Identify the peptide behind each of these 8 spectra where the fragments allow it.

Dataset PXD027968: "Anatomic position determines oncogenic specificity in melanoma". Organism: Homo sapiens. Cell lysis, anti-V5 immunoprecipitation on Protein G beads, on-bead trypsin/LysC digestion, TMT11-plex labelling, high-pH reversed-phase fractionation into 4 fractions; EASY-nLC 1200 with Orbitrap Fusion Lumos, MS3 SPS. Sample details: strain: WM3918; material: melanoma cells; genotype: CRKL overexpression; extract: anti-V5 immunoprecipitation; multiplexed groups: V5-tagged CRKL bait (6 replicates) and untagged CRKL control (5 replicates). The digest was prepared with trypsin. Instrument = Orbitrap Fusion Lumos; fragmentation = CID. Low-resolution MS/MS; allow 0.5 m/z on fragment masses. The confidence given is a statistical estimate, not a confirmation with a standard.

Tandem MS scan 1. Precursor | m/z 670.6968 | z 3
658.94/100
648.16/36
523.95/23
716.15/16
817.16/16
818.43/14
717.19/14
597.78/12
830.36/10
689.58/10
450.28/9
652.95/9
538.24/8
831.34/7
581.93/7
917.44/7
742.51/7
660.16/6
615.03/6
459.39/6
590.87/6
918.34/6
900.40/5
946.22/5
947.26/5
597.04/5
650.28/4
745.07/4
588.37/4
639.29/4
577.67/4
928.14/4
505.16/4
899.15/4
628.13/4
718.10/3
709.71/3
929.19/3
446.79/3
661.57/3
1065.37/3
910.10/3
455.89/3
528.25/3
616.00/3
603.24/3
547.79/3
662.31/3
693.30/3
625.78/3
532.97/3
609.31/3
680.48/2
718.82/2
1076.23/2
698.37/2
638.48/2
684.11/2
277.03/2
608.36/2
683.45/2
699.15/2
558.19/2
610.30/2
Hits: {"[+229.1629]-LFIGGLSFETTE[-18.0106]ESLR": 0.30, "[+229.1629]-LFIGGLSFETTEE[-18.0106]SLR": 0.30, "[+229.1629]-LFIGGLSFETT[-18.0106]EESLR": 0.25}
The site of the modification is ambiguous.
Neutral mass: 2009.069 Da
Interpreted peaks, assuming the first:
ion	m/z
y9-H2O^2	538.24
b9^2	597.78
b3	603.24
y5	615.03
y5+i	616.00
b10^2	648.16
b11-H2O^2 or b11-NH3^2	689.58
y6	716.15
y7	817.16
b13^2	818.43
b6	830.36
b7	917.44
y8	946.22

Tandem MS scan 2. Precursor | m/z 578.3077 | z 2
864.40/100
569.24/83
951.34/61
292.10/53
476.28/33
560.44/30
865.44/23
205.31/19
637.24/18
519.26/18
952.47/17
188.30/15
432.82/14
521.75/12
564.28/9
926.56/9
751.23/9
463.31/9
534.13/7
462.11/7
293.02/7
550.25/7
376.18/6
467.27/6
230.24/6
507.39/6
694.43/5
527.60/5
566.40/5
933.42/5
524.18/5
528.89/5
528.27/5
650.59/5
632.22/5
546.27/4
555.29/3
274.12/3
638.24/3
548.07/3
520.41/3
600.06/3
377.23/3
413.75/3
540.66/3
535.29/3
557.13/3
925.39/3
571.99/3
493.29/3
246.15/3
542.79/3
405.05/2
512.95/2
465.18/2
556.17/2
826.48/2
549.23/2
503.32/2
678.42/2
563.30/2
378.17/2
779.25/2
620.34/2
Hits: {"[+229.1629]-M[+15.9949]FIGGLSW": 0.99}
PTMs: a TMT 6/10/11-plex tag on the N-terminus and oxidation on M1
Neutral mass: 1154.601 Da
Order taken from the database: none
Interpreted peaks:
ion	m/z
y1	205.31
y2-H2O	274.12
y2	292.10
y3	405.05
y4	462.11
y5	519.26
y5+i	520.41
b2	524.18
p-H2O^2	569.24
y6	632.22
b3	637.24
b3+i	638.24
b4	694.43
b5	751.23
y7	779.25
b6	864.40
b6+i	865.44
b7-H2O	933.42
b7	951.34
b7+i	952.47

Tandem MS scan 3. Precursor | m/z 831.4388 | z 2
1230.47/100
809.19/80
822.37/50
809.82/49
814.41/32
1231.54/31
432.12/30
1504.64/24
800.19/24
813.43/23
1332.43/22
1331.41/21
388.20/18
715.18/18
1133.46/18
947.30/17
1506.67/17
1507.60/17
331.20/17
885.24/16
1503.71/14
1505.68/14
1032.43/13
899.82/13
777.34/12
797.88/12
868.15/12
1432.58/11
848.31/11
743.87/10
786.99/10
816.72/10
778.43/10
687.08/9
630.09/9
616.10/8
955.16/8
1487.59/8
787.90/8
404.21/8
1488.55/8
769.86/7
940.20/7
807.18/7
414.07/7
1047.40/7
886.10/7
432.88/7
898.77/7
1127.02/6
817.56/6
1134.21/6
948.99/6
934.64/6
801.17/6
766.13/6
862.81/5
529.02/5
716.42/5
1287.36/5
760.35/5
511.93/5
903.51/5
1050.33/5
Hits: {"[+229.1629]-TTPSVVAFTADGE[-18.0106]R": 0.40, "[+229.1629]-TTPSVVAFTAD[-18.0106]GER": 0.40, "[+229.1629]-TTPSVVAFT[-18.0106]ADGER": 0.05}
The site of the modification is ambiguous.
Neutral mass: 1660.863 Da
Interpreted peaks, assuming the first:
ion	m/z
b1	331.20
a2	404.21
b2-H2O	414.07
b2	432.12
b4	616.10
y6	630.09
b5	715.18
y7	777.34
b6	814.41
p-H2O^2	822.37
y8	848.31
b7	885.24
b7+i	886.10
y9	947.30
b8	1032.43
y11 or b9	1133.46
y12	1230.47
y12+i	1231.54
y13	1331.41
y13+i	1332.43
b13	1487.59
b13+i	1488.55

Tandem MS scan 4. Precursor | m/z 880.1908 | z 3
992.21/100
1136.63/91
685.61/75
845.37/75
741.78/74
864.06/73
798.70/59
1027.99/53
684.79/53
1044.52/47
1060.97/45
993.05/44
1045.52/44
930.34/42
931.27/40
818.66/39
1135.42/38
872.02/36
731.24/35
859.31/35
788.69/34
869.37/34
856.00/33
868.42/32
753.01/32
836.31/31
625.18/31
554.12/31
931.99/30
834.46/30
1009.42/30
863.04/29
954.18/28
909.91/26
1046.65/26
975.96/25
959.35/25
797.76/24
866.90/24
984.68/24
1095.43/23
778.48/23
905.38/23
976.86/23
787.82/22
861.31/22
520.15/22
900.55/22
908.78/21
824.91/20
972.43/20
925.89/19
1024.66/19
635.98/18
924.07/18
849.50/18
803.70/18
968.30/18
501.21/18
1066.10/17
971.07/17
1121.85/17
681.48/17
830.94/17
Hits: {"[+229.1629]-VVSIFYALVIPVVNPIIYSFR": 0.35, "[+229.1629]-ASIPATSAVQNVLINPSLIGSK[+229.1629]": 0.10, "REAAFILQNLLVIPMPTEIIK[+229.1629]": 0.10}
Different peptides fit this precursor.
Neutral mass: 2637.551 Da
Interpreted peaks, assuming the first:
ion	m/z
y5	685.61
y8 or b7	1009.42

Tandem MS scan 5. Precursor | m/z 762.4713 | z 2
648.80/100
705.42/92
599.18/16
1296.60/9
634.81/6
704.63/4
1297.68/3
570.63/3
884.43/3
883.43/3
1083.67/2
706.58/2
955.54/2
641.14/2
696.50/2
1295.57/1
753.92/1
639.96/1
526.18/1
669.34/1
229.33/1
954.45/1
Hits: {"[+229.1629]-LLGGVTIAQGGVLP": 0.90}
PTMs: a TMT 6/10/11-plex tag on the N-terminus
Neutral mass: 1522.928 Da
Order taken from the database: L1-V5, T6-I7, A8-P14
Interpreted peaks:
ion	m/z
b5	669.34
b7	883.43

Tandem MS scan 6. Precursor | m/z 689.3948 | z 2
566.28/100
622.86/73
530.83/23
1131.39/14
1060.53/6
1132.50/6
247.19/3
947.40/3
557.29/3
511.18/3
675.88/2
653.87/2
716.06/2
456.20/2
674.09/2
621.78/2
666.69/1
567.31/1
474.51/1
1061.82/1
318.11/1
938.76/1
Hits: {"[+229.1629]-ILTFDQLALD": 0.90}
PTMs: a TMT 6/10/11-plex tag on the N-terminus
Neutral mass: 1376.775 Da
Order taken from the database: I1-L2, F4-Q6, L9-D10
Interpreted peaks:
ion	m/z
y2	247.19
y3	318.11
b2	456.20
b7^2	530.83
b3	557.29
b6	947.40
b7	1060.53
b8	1131.39
b8+i	1132.50

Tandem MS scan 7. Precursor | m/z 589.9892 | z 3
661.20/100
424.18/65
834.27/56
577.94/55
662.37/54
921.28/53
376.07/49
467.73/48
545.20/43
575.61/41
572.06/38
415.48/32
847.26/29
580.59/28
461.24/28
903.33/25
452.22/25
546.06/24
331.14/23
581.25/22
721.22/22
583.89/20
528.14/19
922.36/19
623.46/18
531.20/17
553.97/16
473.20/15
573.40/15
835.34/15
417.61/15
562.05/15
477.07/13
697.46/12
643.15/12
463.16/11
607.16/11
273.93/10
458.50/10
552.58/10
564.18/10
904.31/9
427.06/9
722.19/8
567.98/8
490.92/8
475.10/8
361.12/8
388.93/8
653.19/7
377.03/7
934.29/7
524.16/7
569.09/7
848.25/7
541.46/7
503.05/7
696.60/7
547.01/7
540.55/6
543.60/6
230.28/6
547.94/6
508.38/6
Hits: {"[+229.1629]-MFVGGLSWDT[-18.0106]SK[+229.1629]": 0.35, "[+229.1629]-MFVGGLSWDTS[-18.0106]K[+229.1629]": 0.30, "[+229.1629]-MFVGGLSWD[-18.0106]TSK[+229.1629]": 0.25}
The site of the modification is ambiguous.
Neutral mass: 1766.946 Da
Interpreted peaks, assuming the first:
ion	m/z
y4^2	331.14
b1	361.12
y1	376.07
y1+i	377.03
b6^2	417.61
y5^2	424.18
b7-H2O^2	452.22
b7^2	461.24
y2	463.16
y6^2	467.73
y7^2	524.16
y3-H2O	528.14
y8-H2O^2	543.60
b8-H2O^2	545.20
y8^2	552.58
y9^2	581.25
p-H2O^3	583.89
b3	607.16
y4-H2O	643.15
b10^2	653.19
y4	661.20
y4+i	662.37
b11^2	696.60
b5	721.22
b5+i	722.19
b6	834.27
b6+i	835.34
y5	847.26
y5+i	848.25
b7-H2O	903.33
b7-H2O+i	904.31
b7	921.28
b7+i	922.36
y6	934.29

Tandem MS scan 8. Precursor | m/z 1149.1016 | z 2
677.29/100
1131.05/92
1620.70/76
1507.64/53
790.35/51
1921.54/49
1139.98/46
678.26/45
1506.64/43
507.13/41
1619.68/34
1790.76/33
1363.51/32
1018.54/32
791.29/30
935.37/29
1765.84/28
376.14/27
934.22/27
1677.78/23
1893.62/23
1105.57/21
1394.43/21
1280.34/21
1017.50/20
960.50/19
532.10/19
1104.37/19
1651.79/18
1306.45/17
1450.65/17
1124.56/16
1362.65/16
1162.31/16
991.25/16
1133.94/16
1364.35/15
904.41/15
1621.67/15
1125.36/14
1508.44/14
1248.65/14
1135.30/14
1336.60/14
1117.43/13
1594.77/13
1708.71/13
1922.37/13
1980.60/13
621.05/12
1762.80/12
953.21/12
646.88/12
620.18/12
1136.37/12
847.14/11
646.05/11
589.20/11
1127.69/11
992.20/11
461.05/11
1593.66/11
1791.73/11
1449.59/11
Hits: {"[+229.1629]-SSGAGGGSGSGGSGSGGLIGLMK[+229.1629] selected as M+1": 0.99}
PTMs: a TMT 6/10/11-plex tag on the N-terminus and a TMT 6/10/11-plex tag on K23
Neutral mass: 2296.189 Da (M+1 peak)
Order taken from the database: S1-G3, G14-S15, G17-L18, M22-K23
Interpreted peaks:
ion	m/z
y1 or a2	376.14
b3	461.05
y2	507.13
b4	532.10
b5	589.20
y3	620.18
y4	677.29
y4+i	678.26
y5	790.35
y5+i	791.29
b9	847.14
b10	934.22
y7	960.50
b11	991.25
b11+i	992.20
y8	1017.50
b13-H2O	1117.43
b13	1135.30
b13+i	1136.37
y11	1248.65
b16	1336.60
y13	1362.65
y14	1449.59
y15	1506.64
y16	1593.66
y16+i	1594.77
b19	1619.68